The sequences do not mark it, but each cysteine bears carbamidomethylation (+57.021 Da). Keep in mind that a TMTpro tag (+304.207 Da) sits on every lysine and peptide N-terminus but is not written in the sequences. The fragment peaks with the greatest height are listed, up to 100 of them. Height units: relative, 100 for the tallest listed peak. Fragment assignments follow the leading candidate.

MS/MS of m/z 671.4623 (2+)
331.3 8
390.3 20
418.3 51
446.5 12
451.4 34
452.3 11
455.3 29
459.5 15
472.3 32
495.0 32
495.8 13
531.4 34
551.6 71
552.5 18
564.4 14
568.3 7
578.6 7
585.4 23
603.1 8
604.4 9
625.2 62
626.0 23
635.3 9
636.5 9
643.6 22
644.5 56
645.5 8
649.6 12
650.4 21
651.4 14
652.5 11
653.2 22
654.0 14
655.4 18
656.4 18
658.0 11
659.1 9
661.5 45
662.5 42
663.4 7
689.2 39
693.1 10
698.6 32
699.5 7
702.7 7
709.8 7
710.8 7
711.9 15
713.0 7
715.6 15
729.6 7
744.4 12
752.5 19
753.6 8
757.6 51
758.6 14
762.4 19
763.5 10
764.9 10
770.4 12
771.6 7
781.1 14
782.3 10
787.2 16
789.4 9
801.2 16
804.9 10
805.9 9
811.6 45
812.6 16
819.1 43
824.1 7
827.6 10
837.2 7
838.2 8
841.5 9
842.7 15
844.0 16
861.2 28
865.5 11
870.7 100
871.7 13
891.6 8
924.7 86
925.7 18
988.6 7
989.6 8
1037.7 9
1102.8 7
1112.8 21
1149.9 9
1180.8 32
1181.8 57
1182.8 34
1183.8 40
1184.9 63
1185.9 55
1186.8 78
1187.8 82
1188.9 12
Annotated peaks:
390.3	a1
418.3	b1
455.3	y4-NH3
472.3	y4
531.4	b2
568.3	y5-NH3
585.4	y5
644.5	b3
645.5	b3 M+1
698.6	y6
699.5	y6 M+1
729.6	a4
757.6	b4
758.6	b4 M+1
811.6	y7
812.6	y7 M+1
842.7	a5
870.7	b5
871.7	b5 M+1
924.7	y8
925.7	y8 M+1
1149.9	b8-H2O
Peptide matches:
1. LLLLLPSLR [very strong, 99%]
Monoisotopic mass: 1340.9080 Da; Bonds covered: 5 of 8; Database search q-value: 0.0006; Protein: Photoreceptor-specific nuclear receptor (NR2E3, Q9Y5X4); Location: 371-379; Taxon: Homo sapiens; Stretches of unproven order: P6-R9

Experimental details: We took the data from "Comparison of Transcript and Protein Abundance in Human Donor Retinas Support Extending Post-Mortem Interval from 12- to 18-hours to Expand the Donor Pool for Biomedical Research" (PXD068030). The material is from Homo sapiens. The study tested whether extending the post-mortem interval from 12 to 18 hours changes transcript and protein abundance in human donor retinas. Paired eyes from 7 donors were used: the right eye retina was preserved at 12 hours and the left eye at 18 hours. Proteins were measured by TMTpro 16-plex quantitative proteomics, with all samples in one multiplex split into high-pH fractions. Retina punches were lysed in SDS/TEAB by bead beating and sonication, then S-Trap trypsin digested and TMTpro 16-plex labelled. The mixture was split into 20 online high-pH fractions, then run on low-pH 140-min RP LC on an Orbitrap Eclipse with SPS-MS3. Recorded for this sample: material: retina (macular punch inferior to fovea); mixed in multiplex: post-mortem interval 12 h and 18 h, 7 donors; fraction: high pH fraction 50% acetonitrile. The peptides result from digestion with trypsin. MS instrument: Orbitrap Eclipse | fragmentation: CID. Fragments were measured at unit resolution, so match them within 0.5 m/z.